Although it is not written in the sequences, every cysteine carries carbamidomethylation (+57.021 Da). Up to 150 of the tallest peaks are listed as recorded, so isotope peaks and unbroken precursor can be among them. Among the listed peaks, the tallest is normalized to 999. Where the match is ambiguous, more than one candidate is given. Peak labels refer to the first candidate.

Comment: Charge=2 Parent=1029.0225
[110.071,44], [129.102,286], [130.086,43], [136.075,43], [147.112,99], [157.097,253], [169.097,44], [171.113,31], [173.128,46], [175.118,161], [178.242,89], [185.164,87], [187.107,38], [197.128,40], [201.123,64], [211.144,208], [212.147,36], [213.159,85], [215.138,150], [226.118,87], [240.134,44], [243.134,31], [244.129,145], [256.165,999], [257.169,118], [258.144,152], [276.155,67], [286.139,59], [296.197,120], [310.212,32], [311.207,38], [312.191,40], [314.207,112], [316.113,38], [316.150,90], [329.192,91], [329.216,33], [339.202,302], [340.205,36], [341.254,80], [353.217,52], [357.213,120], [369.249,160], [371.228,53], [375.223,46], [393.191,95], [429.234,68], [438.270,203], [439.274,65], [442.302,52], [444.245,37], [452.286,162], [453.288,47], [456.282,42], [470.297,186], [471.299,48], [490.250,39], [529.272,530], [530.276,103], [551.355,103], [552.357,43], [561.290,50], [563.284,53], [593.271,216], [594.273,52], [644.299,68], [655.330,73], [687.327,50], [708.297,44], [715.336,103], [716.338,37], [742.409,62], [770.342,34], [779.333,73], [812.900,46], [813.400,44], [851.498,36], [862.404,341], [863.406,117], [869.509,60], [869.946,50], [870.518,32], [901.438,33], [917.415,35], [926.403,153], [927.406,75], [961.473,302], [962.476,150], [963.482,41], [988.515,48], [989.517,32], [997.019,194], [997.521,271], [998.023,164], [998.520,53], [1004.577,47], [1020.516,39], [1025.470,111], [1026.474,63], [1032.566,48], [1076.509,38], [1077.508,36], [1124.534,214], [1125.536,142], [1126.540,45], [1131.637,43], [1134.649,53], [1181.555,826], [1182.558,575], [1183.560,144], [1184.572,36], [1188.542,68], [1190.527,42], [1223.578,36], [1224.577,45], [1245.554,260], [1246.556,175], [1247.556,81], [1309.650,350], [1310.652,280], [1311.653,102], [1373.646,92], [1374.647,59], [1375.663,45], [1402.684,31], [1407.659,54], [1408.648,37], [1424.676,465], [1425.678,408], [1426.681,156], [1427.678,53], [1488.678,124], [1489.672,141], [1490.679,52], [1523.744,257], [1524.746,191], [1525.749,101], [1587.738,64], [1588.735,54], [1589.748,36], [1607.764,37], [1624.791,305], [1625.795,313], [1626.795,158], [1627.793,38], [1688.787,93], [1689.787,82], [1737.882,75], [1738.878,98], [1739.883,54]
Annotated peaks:
129.102: a2
136.075: imm(Y)
157.097: b2
175.118: y1
256.165: b3
257.169: b3 13C
296.197: int. VIT-H2O
314.207: int. VIT
316.113: int. DAE
316.150: int. TVD
329.192: y3-CH4SO
341.254: a4
369.249: b4
393.191: y3
429.234: int. ITVD
442.302: a5
444.245: int. TVDK
452.286: b5-H2O
453.288: b5-H2O 13C
470.297: b5
471.299: b5 13C
529.272: y5-CH4SO
530.276: y5-CH4SO 13C
551.355: b6-H2O
552.357: b6-H2O 13C
593.271: y5
594.273: y5 13C
644.299: y6-CH4SO
655.330: y12-CH4SO 2+
687.327: y12 2+
708.297: y6
715.336: y7-CH4SO
716.338: y7-CH4SO 13C
779.333: y7
851.498: b9-H2O
862.404: y8-CH4SO
863.406: y8-CH4SO 13C
869.509: b9
870.518: b9 13C
901.438: y16 2+
926.403: y8
927.406: y8 13C
961.473: y9-CH4SO
962.476: y9-CH4SO 13C
963.482: y9-CH4SO 13C2
997.019: prec-CH4SO 2+
997.521: prec-CH4SO 2+ 13C
998.023: prec-CH4SO 2+ 13C2
998.520: prec-CH4SO 2+ 13C3
1004.577: a10
1020.516: prec-NH3 2+
1025.470: y9
1026.474: y9 13C
1032.566: b10
1124.534: y10-CH4SO
1125.536: y10-CH4SO 13C
1126.540: y10-CH4SO 13C2
1131.637: b11
1181.555: y11-CH4SO
1182.558: y11-CH4SO 13C
1183.560: y11-CH4SO 13C2
1184.572: y11-CH4SO 13C3
1188.542: y10
1245.554: y11
1246.556: y11 13C
1247.556: y11 13C2
1309.650: y12-CH4SO
1310.652: y12-CH4SO 13C
1311.653: y12-CH4SO 13C2
1373.646: y12
1374.647: y12 13C
1424.676: y13-CH4SO
1425.678: y13-CH4SO 13C
1426.681: y13-CH4SO 13C2
1427.678: y13-CH4SO 13C3
1488.678: y13
1489.672: y13 13C
1490.679: y13 13C2
1523.744: y14-CH4SO
1524.746: y14-CH4SO 13C
1525.749: y14-CH4SO 13C2
1587.738: y14
1588.735: y14 13C
1589.748: y14 13C2
1624.791: y15-CH4SO
1625.795: y15-CH4SO 13C
1626.795: y15-CH4SO 13C2
1627.793: y15-CH4SO 13C3
1688.787: y15
1689.787: y15 13C
1737.882: y16-CH4SO
1738.878: y16-CH4SO 13C
1739.883: y16-CH4SO 13C2
Top hit: GVVITVDKGYVFADAEAM(+15.99)R
Match confidence: 99%
Molecular formula: C91H145N23O29S; Mass error: +0.3 ppm; Intensity explained: 79%; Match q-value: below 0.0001; Precursor neutral mass: 2056.030 Da; Residues whose order the peaks leave open: G1-V2, A15-E16, A17-M18

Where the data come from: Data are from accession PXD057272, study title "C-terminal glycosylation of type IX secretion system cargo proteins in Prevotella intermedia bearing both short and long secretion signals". The sample is from Prevotella intermedia ATCC 25611 = DSM 20706. The sample: strain: ATCC 25611; medium: brain-heart infusion and tryptic soy broth with hemin, vitamin K and cysteine; time: 24 h growth. Enzymatic digestion was performed using trypsin. The spectra were recorded on Orbitrap Fusion Lumos.